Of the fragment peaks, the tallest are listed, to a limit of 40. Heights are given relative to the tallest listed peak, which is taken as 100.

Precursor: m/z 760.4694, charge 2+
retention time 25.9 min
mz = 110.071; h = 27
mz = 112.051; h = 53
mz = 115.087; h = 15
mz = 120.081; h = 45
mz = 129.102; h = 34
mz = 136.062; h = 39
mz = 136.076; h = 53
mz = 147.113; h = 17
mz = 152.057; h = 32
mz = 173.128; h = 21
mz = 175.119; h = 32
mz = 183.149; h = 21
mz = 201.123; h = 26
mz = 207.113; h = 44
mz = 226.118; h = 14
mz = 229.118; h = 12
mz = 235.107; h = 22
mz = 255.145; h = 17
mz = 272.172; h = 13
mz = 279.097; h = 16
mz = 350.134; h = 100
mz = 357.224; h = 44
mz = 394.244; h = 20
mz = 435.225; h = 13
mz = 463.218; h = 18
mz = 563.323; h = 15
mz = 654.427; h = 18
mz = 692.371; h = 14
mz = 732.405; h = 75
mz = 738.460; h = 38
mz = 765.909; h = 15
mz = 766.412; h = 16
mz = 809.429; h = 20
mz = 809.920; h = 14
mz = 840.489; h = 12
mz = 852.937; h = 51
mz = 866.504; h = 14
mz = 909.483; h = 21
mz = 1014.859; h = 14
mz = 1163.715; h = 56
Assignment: TVRPILGEVGILPR (fairly high, 90%)
Monoisotopic mass: 1518.9246 Da
Precursor error: -0.2 ppm
Explained intensity: 22%
Bond coverage: 6 of 13
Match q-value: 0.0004
Source protein: Polyribonucleotide nucleotidyltransferase (pnp, B8GWZ0)
Position in protein: 325-338
Protein's organism: Caulobacter vibrioides
Precursor neutral mass: 1518.924 Da
Fragment assignments:
mz,ion
175.119,y1
272.172,y2
654.427,y6
840.489,y8
1163.715,y11
201.123,b2
357.224,b3
866.504,b8
255.145,y2-NH3
173.128,a2

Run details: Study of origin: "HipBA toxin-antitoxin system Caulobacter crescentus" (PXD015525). Species: Caulobacter vibrioides NA1000. Proteins were proteolysed with trypsin. Mass spectrometer: Q Exactive. Fragmentation method: HCD.